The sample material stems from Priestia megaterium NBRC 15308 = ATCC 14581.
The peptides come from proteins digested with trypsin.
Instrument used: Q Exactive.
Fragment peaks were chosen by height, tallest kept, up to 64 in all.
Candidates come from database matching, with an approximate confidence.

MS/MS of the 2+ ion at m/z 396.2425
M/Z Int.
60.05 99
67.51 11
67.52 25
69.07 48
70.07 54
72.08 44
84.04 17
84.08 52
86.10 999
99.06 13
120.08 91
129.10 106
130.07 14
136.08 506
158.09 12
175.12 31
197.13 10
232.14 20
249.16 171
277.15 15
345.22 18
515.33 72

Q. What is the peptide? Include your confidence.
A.
1. IYGLLGR (high)

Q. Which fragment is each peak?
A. 86.10 (imm L/I), 136.08 (imm Y), 158.09 (y1-NH3), 175.12 (y1), 232.14 (y2), 249.16 (a2), 277.15 (b2), 345.22 (y3), 515.33 (y5)

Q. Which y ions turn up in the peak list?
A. y1, y2, y3 and y5.

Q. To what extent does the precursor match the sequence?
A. Calculated m/z: 396.2423; error: +0.4 ppm.

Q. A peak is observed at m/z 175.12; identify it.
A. m/z 175.12 is assigned as y1, that is, the last residue (R), charge 1+.

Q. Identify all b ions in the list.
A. b2.